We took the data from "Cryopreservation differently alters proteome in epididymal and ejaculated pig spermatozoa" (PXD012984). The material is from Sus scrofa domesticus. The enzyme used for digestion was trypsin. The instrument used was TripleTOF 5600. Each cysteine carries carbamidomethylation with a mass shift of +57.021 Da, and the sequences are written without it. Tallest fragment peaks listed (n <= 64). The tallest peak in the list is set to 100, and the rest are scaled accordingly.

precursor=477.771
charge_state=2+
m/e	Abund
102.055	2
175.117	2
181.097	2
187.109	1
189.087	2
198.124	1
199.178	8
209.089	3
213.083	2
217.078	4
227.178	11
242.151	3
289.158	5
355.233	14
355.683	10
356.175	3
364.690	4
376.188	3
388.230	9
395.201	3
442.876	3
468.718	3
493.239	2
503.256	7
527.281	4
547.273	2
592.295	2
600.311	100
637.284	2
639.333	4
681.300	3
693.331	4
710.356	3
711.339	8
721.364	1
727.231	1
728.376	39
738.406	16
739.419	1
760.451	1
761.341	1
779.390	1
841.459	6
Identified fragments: 600.311 [y5], 728.376 [y6], 355.233 [b3], 227.178 [b2], 355.683 [y6-H2O²⁺], 388.230 [y3], 199.178 [a2], 711.339 [y6-NH3], 503.256 [y4], 841.459 [y7], 289.158 [y2], 364.690 [y6²⁺], 356.175 [y6-NH3²⁺], 242.151 [int LQ], 710.356 [y6-H2O], 175.117 [y1]
Best hit: ILQPDVNR, very strong, 99%
Modified residues: none
Molecular formula: C41H71N13O13
Bond coverage: 7 of 7
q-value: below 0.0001
Protein: non-specific serine/threonine protein kinase (TSSK2, A0A4X1UQE5)
Location: 252-259
Measured neutral mass: 953.527 Da